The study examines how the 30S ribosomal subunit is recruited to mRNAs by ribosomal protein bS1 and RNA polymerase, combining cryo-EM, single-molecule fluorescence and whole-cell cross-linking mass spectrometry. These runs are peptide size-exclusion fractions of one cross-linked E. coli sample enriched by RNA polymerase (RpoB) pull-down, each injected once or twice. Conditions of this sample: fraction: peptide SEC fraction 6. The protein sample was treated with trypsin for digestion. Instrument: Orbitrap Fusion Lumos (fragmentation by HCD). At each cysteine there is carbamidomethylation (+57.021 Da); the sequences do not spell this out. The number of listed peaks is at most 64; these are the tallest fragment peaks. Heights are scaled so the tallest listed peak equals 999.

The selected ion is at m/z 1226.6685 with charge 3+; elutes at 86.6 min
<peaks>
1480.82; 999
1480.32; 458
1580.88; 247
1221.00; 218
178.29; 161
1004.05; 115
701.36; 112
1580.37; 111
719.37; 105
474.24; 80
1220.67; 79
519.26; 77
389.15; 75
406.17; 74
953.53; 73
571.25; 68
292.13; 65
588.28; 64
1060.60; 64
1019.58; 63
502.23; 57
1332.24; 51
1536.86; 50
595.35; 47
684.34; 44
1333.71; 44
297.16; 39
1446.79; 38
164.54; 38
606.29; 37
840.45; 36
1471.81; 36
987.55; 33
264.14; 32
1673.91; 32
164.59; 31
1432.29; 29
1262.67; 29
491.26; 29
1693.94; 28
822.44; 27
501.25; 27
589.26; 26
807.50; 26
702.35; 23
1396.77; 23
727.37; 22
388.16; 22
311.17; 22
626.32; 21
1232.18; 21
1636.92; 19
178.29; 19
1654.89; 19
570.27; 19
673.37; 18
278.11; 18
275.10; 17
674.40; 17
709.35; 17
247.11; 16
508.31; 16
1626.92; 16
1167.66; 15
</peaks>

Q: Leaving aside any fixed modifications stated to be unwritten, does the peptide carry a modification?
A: No modification to report.

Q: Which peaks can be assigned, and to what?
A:
| m/z | ion |
|---|---|
| 508.31 | y4 |
| 595.35 | y5 +S |
| 807.50 | y7 +LV |
| 1019.58 | y9 +PD |
| 1262.67 | y11 +NE |
| 1333.71 | y12 +A |
| 1446.79 | y13 +I |
| 1673.91 | y15 +QV |
| 1004.05 | y18^2 +PHV |
| 1060.60 | y19^2 +I |
| 1167.66 | y21^2 +TL |
| 1232.18 | y22^2 +E |
| 1332.24 | y24^2 +SL |
| 1480.32 | y27^2 +PAQ |
| 1536.86 | y28^2 +L |
| 1580.37 | y29^2 +S |
| 1636.92 | y30^2 +I |
| 1693.94 | y31^2 +N |
| 292.13 | b2 +QY |
| 406.17 | b3 +N |
| 519.26 | b4 +I |
| 606.29 | b5 +S |
| 719.37 | b6 +L |
| 1471.81 | y27-17^2 |
| 275.10 | b2-17 |
| 388.16 | b3-18 |
| 389.15 | b3-17 |
| 501.25 | b4-18 |
| 502.23 | b4-17 |
| 588.28 | b5-18 |
| 589.26 | b5-17 |
| 701.36 | b6-18 |
| 702.35 | b6-17 |
| 264.14 | a2 |
| 491.26 | a4 |
| 1220.67 | precursor-18^3 |
| 1221.00 | precursor-17^3 |
| 278.11 | int YN |
| 297.16 | int PAQ |
| 626.32 | int PAQSLE |
| 674.40 | int PHVQVI |
| 1480.82 | y27^2 13C |
| 1580.88 | y29^2 13C |

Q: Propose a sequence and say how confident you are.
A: QYNISLPAQSLETLIPHVQVIANEPDLVSFLTK (very strong)

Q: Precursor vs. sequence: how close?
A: The m/z calculates to 1226.6645, so the error is +3.3 ppm.

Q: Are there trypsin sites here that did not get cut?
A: Zero missed sites.